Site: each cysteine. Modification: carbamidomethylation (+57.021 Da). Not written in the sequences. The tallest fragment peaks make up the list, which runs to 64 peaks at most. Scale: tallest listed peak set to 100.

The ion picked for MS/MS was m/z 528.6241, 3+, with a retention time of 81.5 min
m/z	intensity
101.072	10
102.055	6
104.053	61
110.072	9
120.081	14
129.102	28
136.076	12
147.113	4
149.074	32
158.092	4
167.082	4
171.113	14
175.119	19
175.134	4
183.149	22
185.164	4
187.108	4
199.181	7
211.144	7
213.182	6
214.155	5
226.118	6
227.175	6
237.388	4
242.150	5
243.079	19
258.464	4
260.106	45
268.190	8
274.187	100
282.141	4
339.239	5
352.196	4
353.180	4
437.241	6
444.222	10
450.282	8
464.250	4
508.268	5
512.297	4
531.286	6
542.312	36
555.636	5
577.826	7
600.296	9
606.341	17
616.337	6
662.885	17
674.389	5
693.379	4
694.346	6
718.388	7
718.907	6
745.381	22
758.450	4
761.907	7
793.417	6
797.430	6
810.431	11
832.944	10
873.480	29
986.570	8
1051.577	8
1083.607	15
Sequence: MQIGAPIKENIDVR
Est. probability: 99%
Theoretical neutral mass: 1582.8501 Da
Error: +0.2 ppm
Share of listed intensity explained: 64%
Backbone bonds with an ion: 10 of 13
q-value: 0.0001
Source protein: Polypeptide N-acetylgalactosaminyltransferase 3 (Galnt3, P70419)
Protein positions: 80-93
Species: Mus musculus
Neutral mass: 1582.850 Da
Marked peaks:
101.072	10	Imm-Q
102.055	6	Imm-E
104.053	61	Imm-M
110.072	9	?
120.081	14	?
129.102	28	?
136.076	12	?
147.113	4	?
149.074	32	?
158.092	4	y1-NH3
167.082	4	?
171.113	14	internal IG
175.119	19	y1
175.134	4	?
183.149	22	internal PI-CO
185.164	4	?
187.108	4	?
199.181	7	?
211.144	7	internal PI
213.182	6	?
214.155	5	internal QI-CO
226.118	6	internal GAP
227.175	6	?
237.388	4	?
242.150	5	internal QI
243.079	19	b2-NH3
258.464	4	?
260.106	45	b2
268.190	8	?
274.187	100	y2
282.141	4	?
339.239	5	internal PIK
352.196	4	?
353.180	4	?
437.241	6	y7 2+
444.222	10	?
450.282	8	?
464.250	4	?
508.268	5	?
512.297	4	?
531.286	6	?
542.312	36	y9 2+
555.636	5	?
577.826	7	y10 2+
600.296	9	?
606.341	17	y11 2+
616.337	6	y5
662.885	17	y12 2+
674.389	5	?
693.379	4	b7-H2O
694.346	6	?
718.388	7	y13-NH3 2+
718.907	6	?
745.381	22	y6
758.450	4	?
761.907	7	?
793.417	6	?
797.430	6	?
810.431	11	?
832.944	10	?
873.480	29	y7
986.570	8	y8
1051.577	8	?
1083.607	15	y9

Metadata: Sampled organism(s): Mus musculus. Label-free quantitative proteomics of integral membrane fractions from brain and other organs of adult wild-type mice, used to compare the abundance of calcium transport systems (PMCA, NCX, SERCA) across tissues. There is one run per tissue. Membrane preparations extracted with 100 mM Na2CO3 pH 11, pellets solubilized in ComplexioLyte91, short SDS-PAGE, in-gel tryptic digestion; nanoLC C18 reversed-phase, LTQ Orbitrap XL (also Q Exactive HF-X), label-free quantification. Sample conditions: genotype: wild type; material: kidney; extract: integral membrane fraction (carbonate-extracted); time: adult. Proteolysis was carried out with trypsin.